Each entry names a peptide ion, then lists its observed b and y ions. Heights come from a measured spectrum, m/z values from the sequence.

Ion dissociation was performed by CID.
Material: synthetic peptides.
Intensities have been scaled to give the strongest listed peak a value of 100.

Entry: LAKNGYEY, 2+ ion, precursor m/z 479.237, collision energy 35
182.081;62 y1
185.128;23 b2
311.124;11 y2
313.223;2 b3
324.179;4 b6++
388.701;47 b7++
422.695;4 y7++
427.266;4 b4
645.251;9 y5
647.351;26 b6
773.346;83 y6
776.394;100 b7
844.384;23 y7

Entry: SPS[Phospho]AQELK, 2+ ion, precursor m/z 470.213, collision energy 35
147.113;8 y1
185.092;51 b2
259.153;1 y4++
260.197;48 y2
352.090;4 b3
378.170;10 y6++
389.239;18 y3
423.128;4 b4
426.697;100 y7++
517.298;15 y4
551.186;8 b5
588.335;22 y5
680.229;33 b6
755.333;35 y6
793.313;7 b7

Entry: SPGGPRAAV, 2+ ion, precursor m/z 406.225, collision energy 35
118.086;3 y1
185.092;23 b2
189.123;4 y2
242.114;13 b3
257.161;6 y5++
260.160;2 y3
276.648;2 b6++
285.672;4 y6++
299.135;17 b4
312.167;6 b7++
314.182;32 y7++
347.685;53 b8++
362.709;100 y8++
416.262;6 y4
513.314;32 y5
552.289;4 b6
570.336;28 y6
623.326;7 b7
627.357;78 y7
694.363;17 b8
724.410;4 y8

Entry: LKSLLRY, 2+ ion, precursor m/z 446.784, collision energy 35
182.081;3 y1
242.186;20 b2
329.218;3 b3
338.182;3 y2
356.247;13 b6++
390.242;18 y6++
451.266;2 y3
564.350;10 y4
651.382;100 y5
711.488;3 b6
779.477;1 y6

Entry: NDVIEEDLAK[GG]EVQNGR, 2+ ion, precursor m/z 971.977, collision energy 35
329.146;30 b3
346.183;17 y3
442.230;9 b4
474.242;44 y4
508.268;2 y8++
564.810;2 y9++
571.272;7 b5
573.310;47 y5
621.304;2 b10++
622.323;2 y10++
685.825;9 b11++
700.315;7 b6
702.353;100 y6
735.360;2 b12++
751.366;12 y12++
799.389;9 b13++
807.908;17 y13++
815.342;21 b7
856.410;2 b14++
857.442;20 y14++
884.921;3 b15++
914.955;91 y15++
928.426;25 b8
944.491;97 y7
999.463;23 b9
1015.528;78 y8
1128.612;42 y9
1241.601;27 b10
1243.639;41 y10
1370.643;12 b11
1372.682;32 y11
1469.712;30 b12
1501.724;37 y12
1597.770;18 b13
1614.808;14 y13
1711.813;8 b14
1768.835;1 b15

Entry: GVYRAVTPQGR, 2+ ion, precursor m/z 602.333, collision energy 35
175.119;3 y1
232.140;5 y2
320.160;8 b3
329.188;3 y6++
374.211;8 b7++
422.737;8 b8++
442.757;5 y8++
457.252;76 y4
476.262;59 b4
515.277;17 b10++
524.288;19 y9++
547.299;11 b5
558.299;92 y5
573.823;13 y10++
646.367;41 b6
657.368;51 y6
728.405;100 y7
747.415;75 b7
972.526;24 b9
1029.548;22 b10
1047.569;14 y9

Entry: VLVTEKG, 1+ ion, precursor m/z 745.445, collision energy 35
213.160;5 b2
312.228;47 b3
333.177;10 y3
413.276;19 b4
434.225;70 y4
533.293;41 y5
542.318;100 b5
646.377;7 y6
670.413;31 b6

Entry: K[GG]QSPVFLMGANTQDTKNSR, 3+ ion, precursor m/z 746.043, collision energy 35
262.151;1 y2
371.204;8 b2
376.194;3 y3
457.758;1 b7++
458.236;9 b3
475.239;2 y8++
504.289;3 y4
532.260;3 y9++
551.789;1 b9++
567.779;2 y10++
587.308;2 b10++
596.289;6 y11++
605.337;8 y5
644.329;1 b11++
654.357;3 b5
661.810;5 y12++
694.853;1 b12++
718.352;6 y13++
720.363;5 y6
791.886;8 y14++
801.425;3 b6
816.396;1 b14++
841.420;2 y15++
848.422;4 y7
889.946;27 y16++
914.509;5 b7
933.462;100 y17++
949.470;4 y8
997.492;3 y18++
1031.505;1 b18++
1045.550;3 b8
1063.513;4 y9
1102.571;1 b9
1134.550;2 y10
1173.609;2 b10
1191.571;6 y11
1322.612;2 y12